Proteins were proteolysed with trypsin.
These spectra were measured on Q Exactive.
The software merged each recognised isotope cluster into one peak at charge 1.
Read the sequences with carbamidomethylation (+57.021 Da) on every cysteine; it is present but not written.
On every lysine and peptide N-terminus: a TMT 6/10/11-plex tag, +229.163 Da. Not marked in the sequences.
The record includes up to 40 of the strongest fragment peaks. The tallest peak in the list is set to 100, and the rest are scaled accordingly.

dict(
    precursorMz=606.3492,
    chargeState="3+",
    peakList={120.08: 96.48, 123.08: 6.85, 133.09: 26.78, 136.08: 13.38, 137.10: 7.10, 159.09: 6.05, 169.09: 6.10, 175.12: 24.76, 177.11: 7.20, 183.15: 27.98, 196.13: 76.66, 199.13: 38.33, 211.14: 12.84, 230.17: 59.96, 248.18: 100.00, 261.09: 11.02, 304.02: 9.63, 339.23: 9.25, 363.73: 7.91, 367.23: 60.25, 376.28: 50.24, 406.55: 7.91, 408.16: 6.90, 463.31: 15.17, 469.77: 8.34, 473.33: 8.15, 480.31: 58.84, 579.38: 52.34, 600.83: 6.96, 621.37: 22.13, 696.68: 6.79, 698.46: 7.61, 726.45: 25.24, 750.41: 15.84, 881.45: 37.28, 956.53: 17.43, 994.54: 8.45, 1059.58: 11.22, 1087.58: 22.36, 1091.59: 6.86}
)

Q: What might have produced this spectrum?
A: HLVFPLMEFLSVR
Probability correct: 99%

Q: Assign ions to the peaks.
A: {"immonium F": 120.08, "b1": 367.23, "tag ion": 230.17, "b2": 480.31, "b3": 579.38, "y7": 881.45, "internal-PL-CO": 183.15, "b4": 726.45, "y1": 175.12, "y5": 621.37, "y6": 750.41, "internal-PL": 211.14, "internal-ME": 261.09, "a1": 339.23, "y8": 994.54, "b4^2": 363.73, "a4": 698.46, "internal-MEF": 408.16, "y9": 1091.59}

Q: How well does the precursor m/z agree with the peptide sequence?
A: The mass error is -0.8 ppm, as the calculated m/z is 606.3497.

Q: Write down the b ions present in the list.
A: b1, b2, b3 and b4.

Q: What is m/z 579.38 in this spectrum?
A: The signal at m/z 579.38 corresponds to b3, namely the first 3 residues (HLV), charge 1+.

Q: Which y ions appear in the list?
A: y1, y5, y6, y7, y8 and y9.